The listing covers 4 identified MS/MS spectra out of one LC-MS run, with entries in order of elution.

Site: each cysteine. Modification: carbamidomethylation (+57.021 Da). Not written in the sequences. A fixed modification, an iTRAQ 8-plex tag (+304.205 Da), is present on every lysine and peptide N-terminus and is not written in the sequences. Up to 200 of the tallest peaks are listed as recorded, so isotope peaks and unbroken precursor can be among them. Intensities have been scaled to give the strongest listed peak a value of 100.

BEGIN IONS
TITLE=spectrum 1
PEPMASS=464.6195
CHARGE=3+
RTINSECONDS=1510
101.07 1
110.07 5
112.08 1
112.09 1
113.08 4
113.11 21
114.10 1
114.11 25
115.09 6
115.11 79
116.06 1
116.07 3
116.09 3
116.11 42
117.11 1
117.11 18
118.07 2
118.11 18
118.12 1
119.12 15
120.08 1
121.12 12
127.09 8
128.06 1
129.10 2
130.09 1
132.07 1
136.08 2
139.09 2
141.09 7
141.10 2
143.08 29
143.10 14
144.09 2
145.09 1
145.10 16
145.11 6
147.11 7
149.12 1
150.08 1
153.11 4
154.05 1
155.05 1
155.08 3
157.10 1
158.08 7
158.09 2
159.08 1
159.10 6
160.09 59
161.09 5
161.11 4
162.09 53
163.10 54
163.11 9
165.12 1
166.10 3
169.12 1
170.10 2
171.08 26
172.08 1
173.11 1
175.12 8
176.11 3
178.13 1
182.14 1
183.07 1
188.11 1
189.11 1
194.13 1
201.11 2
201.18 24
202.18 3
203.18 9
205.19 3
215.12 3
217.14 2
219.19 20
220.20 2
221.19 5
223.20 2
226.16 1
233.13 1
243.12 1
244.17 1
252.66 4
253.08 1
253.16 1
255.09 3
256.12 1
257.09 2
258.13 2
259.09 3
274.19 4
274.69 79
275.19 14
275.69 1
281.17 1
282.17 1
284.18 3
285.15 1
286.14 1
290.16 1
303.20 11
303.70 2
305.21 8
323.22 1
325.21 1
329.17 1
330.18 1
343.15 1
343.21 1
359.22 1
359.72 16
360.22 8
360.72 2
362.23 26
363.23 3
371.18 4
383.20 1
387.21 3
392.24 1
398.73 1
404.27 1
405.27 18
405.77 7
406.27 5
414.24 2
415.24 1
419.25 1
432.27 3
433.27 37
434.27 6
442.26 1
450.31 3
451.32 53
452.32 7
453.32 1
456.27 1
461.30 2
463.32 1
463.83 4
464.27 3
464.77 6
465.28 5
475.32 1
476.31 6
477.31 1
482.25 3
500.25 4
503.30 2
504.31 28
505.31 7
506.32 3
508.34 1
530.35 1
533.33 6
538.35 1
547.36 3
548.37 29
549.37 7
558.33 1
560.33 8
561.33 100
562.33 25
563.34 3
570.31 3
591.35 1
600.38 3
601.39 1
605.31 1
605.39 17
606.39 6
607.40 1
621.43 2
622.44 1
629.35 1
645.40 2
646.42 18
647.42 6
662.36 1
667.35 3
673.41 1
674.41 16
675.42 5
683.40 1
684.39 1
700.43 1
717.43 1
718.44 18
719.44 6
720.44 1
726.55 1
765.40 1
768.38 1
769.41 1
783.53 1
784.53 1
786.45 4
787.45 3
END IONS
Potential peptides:
- GAAGLP[+15.9949]GPK, good, 90%
Taxon: Homo sapiens
Observed mass: 1390.837 Da
Fragment assignments: 451.32 = y1+ +K | 548.37 = y2+ +P | 274.69 = y2++ | 605.39 = y3+ +G | 303.20 = y3++ | 718.44 = y4+ +P[+15.9949] | 359.72 = y4++ | 362.23 = b1+ +G | 433.27 = b2+ +A | 504.31 = b3+ +A | 561.33 = b4+ +G | 674.41 = b5+ +L | 530.35 = y2-H2O+ | 700.43 = y4-H2O+ | 405.27 = a2+ | 476.31 = a3+ | 533.33 = a4+ | 646.42 = a5+ | 115.09 = int(AA-CO) | 127.09 = int(GP-CO) | 143.08 = int(AA) | 155.08 = int(GP) | 171.08 = int(P[+15.9949]G) | 305.21 = intact tag | 113.11 = reporter | 114.10 = reporter | 114.11 = reporter | 115.11 = reporter | 116.11 = reporter | 117.11 = reporter | 117.11 = reporter | 118.11 = reporter | 118.12 = reporter | 119.12 = reporter | 121.12 = reporter | 144.09 = int(AA) isotope | 172.08 = int(P[+15.9949]G) isotope | 275.19 = y2++ isotope | 275.69 = y2++ 2nd isotope | 303.70 = y3++ isotope | 360.22 = y4++ isotope | 360.72 = y4++ 2nd isotope | 363.23 = b1+ isotope | 406.27 = a2+ isotope | 434.27 = b2+ isotope | 452.32 = y1+ isotope | 477.31 = a3+ isotope | 505.31 = b3+ isotope | 549.37 = y2+ isotope | 562.33 = b4+ isotope | 563.34 = b4+ 2nd isotope | 606.39 = y3+ isotope | 607.40 = y3+ 2nd isotope | 647.42 = a5+ isotope | 675.42 = b5+ isotope | 719.44 = y4+ isotope

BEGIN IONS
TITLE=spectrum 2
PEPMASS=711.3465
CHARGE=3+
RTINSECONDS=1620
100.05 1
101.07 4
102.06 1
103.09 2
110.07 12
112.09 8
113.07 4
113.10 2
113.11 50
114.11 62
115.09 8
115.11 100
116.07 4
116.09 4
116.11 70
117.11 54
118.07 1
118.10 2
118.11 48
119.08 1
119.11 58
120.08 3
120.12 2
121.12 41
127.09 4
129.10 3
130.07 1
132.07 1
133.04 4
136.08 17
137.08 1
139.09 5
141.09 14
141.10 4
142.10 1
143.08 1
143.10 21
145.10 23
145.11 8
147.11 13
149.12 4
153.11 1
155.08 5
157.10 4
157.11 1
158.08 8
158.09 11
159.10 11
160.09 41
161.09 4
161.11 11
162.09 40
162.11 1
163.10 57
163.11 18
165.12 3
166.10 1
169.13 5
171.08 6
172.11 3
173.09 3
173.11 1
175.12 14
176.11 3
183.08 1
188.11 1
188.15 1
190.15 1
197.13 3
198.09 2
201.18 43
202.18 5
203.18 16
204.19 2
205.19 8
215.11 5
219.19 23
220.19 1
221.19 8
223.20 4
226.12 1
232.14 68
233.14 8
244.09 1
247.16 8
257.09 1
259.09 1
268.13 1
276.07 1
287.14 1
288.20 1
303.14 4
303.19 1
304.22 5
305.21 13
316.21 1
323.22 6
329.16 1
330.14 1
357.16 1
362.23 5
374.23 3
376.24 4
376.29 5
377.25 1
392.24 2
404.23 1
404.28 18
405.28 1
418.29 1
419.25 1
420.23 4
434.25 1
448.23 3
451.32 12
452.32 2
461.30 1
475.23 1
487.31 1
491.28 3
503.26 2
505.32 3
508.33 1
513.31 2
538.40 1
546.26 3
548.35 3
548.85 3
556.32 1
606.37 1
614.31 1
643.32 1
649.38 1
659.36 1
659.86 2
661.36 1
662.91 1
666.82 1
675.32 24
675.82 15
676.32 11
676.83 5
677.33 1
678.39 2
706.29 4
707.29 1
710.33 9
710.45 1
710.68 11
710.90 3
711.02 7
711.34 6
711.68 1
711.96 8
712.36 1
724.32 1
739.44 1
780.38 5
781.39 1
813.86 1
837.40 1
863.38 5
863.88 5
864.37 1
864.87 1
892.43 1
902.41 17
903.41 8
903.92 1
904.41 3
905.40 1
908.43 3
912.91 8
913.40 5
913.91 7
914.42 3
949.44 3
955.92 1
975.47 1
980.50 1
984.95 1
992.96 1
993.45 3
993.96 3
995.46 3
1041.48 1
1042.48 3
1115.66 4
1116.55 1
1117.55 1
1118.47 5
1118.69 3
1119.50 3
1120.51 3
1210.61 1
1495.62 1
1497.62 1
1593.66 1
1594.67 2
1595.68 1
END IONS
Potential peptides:
- VTCDGAYRPVCAQDGR selected as M+3, firm, 99%
Taxon: Homo sapiens
Observed mass: 2131.018 Da (M+3 peak)
Fragment assignments: 175.12 = y1+ +R | 232.14 = y2+ +G | 475.23 = y4+ +QD | 546.26 = y5+ +A | 706.29 = y6+ +C | 902.41 = y8+ +PV | 675.32 = y12++ | 863.38 = y15++ +TCD | 404.28 = b1+ +V | 505.32 = b2+ +T | 780.38 = b4+ +CD | 837.40 = b5+ +G | 908.43 = b6+ +A | 614.31 = b8++ +YR | 949.44 = b14++ | 157.11 = y1-H2O+ | 158.09 = y1-NH3+ | 215.11 = y2-NH3+ | 329.16 = y3-H2O+ | 330.14 = y3-NH3+ | 1041.48 = y9-NH3+ | 724.32 = y13-NH3++ | 487.31 = b2-H2O+ | 376.29 = a1+ | 244.09 = int(DGA) | 357.16 = int(PVC) | 448.23 = int(GAYR) | 101.07 = immonium Q | 112.09 = immonium R-NH3 | 133.04 = immonium C(cam) | 136.08 = immonium Y | 305.21 = intact tag | 113.11 = reporter | 114.11 = reporter | 115.11 = reporter | 116.11 = reporter | 117.11 = reporter | 118.10 = reporter | 118.11 = reporter | 119.11 = reporter | 120.12 = reporter | 121.12 = reporter | 137.08 = immonium Y isotope | 233.14 = y2+ isotope | 405.28 = b1+ isotope | 675.82 = y12++ isotope | 676.32 = y12++ 2nd isotope | 676.83 = y12++ 3rd isotope | 707.29 = y6+ isotope | 781.39 = b4+ isotope | 903.41 = y8+ isotope | 904.41 = y8+ 2nd isotope | 1042.48 = y9-NH3+ isotope

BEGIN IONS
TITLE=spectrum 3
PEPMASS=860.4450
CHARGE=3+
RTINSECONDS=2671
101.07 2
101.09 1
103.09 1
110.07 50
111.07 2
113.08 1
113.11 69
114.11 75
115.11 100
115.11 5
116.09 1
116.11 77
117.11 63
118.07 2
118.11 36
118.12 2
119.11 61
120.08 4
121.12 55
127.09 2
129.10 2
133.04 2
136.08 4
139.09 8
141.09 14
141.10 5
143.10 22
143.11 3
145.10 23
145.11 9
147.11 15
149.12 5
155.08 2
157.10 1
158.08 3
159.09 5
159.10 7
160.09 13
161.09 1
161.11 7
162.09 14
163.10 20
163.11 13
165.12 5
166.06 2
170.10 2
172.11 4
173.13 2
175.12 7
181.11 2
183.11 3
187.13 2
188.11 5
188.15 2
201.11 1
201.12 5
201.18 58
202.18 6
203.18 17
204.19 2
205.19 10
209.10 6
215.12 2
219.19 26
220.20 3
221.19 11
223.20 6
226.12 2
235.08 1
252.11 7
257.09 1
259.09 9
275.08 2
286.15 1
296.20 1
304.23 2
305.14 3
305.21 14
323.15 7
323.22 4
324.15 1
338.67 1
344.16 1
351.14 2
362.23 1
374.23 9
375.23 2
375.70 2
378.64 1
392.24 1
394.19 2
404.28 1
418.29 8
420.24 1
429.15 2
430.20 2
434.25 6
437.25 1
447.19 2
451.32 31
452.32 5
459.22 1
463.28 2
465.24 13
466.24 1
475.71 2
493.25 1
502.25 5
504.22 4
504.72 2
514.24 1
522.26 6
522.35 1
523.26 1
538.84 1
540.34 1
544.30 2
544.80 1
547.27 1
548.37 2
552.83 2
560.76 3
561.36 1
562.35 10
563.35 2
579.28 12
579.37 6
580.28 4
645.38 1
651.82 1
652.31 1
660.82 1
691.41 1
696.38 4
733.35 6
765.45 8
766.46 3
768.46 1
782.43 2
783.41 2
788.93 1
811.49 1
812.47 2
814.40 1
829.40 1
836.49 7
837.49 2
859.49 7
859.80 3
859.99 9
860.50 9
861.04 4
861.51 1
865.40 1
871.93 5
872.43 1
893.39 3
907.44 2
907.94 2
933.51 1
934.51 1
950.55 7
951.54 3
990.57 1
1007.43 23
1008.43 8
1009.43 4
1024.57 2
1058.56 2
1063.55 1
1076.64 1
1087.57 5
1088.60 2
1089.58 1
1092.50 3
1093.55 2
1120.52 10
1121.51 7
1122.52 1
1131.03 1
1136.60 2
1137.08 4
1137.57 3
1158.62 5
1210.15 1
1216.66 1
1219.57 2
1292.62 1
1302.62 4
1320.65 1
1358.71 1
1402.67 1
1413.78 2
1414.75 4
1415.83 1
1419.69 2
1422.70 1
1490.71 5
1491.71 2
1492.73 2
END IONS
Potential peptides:
- CGGPGCGGLVTVAHNAWQK selected as M+2, firm, 99%
Taxon: Homo sapiens
Observed mass: 2578.313 Da (M+2 peak)
Fragment assignments: 451.32 = y1+ +K | 579.37 = y2+ +Q | 765.45 = y3+ +W | 836.49 = y4+ +A | 1087.57 = y6+ +HN | 544.30 = y6++ | 1158.62 = y7+ +A | 465.24 = b1+ +C | 522.26 = b2+ +G | 579.28 = b3+ +G | 733.35 = b5+ +PG | 893.39 = b6+ +C | 1007.43 = b8+ +GG | 1120.52 = b9+ +L | 1219.57 = b10+ +V | 1419.69 = b12+ +TV | 1490.71 = b13+ +A | 814.40 = b14++ +H | 561.36 = y2-H2O+ | 562.35 = y2-NH3+ | 933.51 = y5-NH3+ | 1302.62 = b11-H2O+ | 437.25 = a1+ | 275.08 = int(GCG) | 323.15 = int(AHN) | 429.15 = int(PGCGG) | 101.07 = immonium Q | 110.07 = immonium H | 133.04 = immonium C(cam) | 159.09 = immonium W | 305.21 = intact tag | 113.11 = reporter | 114.11 = reporter | 115.11 = reporter | 115.11 = reporter | 116.11 = reporter | 117.11 = reporter | 118.11 = reporter | 118.12 = reporter | 119.11 = reporter | 121.12 = reporter | 111.07 = immonium H isotope | 324.15 = int(AHN) isotope | 452.32 = y1+ isotope | 466.24 = b1+ isotope | 523.26 = b2+ isotope | 563.35 = y2-NH3+ isotope | 580.28 = b3+ isotope | 934.51 = y5-NH3+ isotope | 1008.43 = b8+ isotope | 1009.43 = b8+ 2nd isotope | 1491.71 = b13+ isotope

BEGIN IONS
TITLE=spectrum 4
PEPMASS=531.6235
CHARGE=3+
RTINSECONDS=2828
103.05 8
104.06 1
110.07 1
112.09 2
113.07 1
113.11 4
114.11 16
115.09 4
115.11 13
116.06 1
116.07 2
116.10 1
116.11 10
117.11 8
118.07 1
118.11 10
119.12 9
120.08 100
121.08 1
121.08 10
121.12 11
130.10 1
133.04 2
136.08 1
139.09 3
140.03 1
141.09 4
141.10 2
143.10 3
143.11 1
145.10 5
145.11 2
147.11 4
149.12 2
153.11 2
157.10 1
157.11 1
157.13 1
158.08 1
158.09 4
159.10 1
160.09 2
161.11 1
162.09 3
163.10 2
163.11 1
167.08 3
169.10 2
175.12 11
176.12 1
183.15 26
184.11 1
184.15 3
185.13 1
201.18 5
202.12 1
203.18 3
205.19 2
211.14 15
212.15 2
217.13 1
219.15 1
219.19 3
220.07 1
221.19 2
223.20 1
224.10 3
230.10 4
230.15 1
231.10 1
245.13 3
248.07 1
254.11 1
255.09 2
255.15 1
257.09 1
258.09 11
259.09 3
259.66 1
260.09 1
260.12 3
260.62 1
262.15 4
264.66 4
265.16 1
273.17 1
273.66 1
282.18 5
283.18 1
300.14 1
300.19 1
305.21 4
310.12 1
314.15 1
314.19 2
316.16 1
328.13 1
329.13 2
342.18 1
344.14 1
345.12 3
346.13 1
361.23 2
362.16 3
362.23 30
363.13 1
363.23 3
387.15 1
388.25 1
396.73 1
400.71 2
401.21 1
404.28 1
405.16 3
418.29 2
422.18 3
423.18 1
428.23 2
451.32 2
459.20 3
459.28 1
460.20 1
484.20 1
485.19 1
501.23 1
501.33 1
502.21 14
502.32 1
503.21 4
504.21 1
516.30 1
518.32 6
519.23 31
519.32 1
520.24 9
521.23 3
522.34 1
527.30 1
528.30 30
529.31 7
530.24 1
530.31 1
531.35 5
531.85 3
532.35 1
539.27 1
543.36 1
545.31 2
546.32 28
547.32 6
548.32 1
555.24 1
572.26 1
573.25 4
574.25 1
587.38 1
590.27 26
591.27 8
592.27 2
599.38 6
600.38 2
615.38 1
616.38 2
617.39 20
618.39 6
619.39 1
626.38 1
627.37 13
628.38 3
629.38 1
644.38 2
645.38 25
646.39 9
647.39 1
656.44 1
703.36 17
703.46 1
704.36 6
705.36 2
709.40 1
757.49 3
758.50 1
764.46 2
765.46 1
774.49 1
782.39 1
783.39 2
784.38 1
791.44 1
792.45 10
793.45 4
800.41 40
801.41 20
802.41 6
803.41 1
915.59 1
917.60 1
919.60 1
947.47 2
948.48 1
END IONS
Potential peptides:
- GPSVFPLAPCSR selected as M+1, firm, 99%
Observed mass: 1591.849 Da (M+1 peak)
Fragment assignments: 175.12 = y1+ +R | 262.15 = y2+ +S | 422.18 = y3+ +C | 519.23 = y4+ +P | 260.12 = y4++ | 590.27 = y5+ +A | 703.36 = y6+ +L | 800.41 = y7+ +P | 400.71 = y7++ | 947.47 = y8+ +F | 362.23 = b1+ +G | 459.28 = b2+ +P | 546.32 = b3+ +S | 645.38 = b4+ +V | 792.45 = b5+ +F | 157.11 = y1-H2O+ | 158.09 = y1-NH3+ | 245.13 = y2-NH3+ | 405.16 = y3-NH3+ | 501.23 = y4-H2O+ | 502.21 = y4-NH3+ | 572.26 = y5-H2O+ | 573.25 = y5-NH3+ | 782.39 = y7-H2O+ | 783.39 = y7-NH3+ | 528.30 = b3-H2O+ | 627.37 = b4-H2O+ | 518.32 = a3+ | 617.39 = a4+ | 764.46 = a5+ | 141.10 = int(AP-CO) | 157.13 = int(LA-CO) | 169.10 = int(AP) | 183.15 = int(PL-CO) | 185.13 = int(LA) | 211.14 = int(PL) | 220.07 = int(CS-CO) | 230.10 = int(PC-CO) | 248.07 = int(CS) | 258.09 = int(PC) | 282.18 = int(PLA) | 329.13 = int(APC) | 345.12 = int(PCS) | 539.27 = int(PLAPC) | 112.09 = immonium R-NH3 | 133.04 = immonium C(cam) | 113.11 = reporter | 114.11 = reporter | 115.11 = reporter | 116.10 = reporter | 116.11 = reporter | 117.11 = reporter | 118.11 = reporter | 119.12 = reporter | 121.12 = reporter | 176.12 = y1+ isotope | 184.15 = int(PL-CO) isotope | 212.15 = int(PL) isotope | 231.10 = int(PC-CO) isotope | 259.09 = int(PC) isotope | 260.62 = y4++ isotope | 283.18 = int(PLA) isotope | 346.13 = int(PCS) isotope | 363.23 = b1+ isotope | 401.21 = y7++ isotope | 423.18 = y3+ isotope | 503.21 = y4-NH3+ isotope | 519.32 = a3+ isotope | 520.24 = y4+ isotope | 529.31 = b3-H2O+ isotope | 530.31 = b3-H2O+ 2nd isotope | 547.32 = b3+ isotope | 574.25 = y5-NH3+ isotope | 591.27 = y5+ isotope | 592.27 = y5+ 2nd isotope | 618.39 = a4+ isotope | 619.39 = a4+ 2nd isotope | 628.38 = b4-H2O+ isotope | 629.38 = b4-H2O+ 2nd isotope | 646.39 = b4+ isotope | 647.39 = b4+ 2nd isotope | 704.36 = y6+ isotope | 705.36 = y6+ 2nd isotope | 793.45 = b5+ isotope | 801.41 = y7+ isotope | 802.41 = y7+ 2nd isotope | 803.41 = y7+ 3rd isotope | 948.48 = y8+ isotope

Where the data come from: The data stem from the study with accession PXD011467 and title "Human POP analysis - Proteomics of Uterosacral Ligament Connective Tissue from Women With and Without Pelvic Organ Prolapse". Sample organism: Homo sapiens. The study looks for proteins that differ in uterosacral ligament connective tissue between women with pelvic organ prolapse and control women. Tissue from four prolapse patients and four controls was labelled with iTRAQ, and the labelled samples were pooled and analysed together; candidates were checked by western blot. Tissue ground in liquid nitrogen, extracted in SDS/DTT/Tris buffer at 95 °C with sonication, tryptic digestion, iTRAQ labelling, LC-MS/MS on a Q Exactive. Experimental condition: material: uterosacral ligament connective tissue. Proteolysis was carried out with trypsin. The peptides were measured on Q Exactive.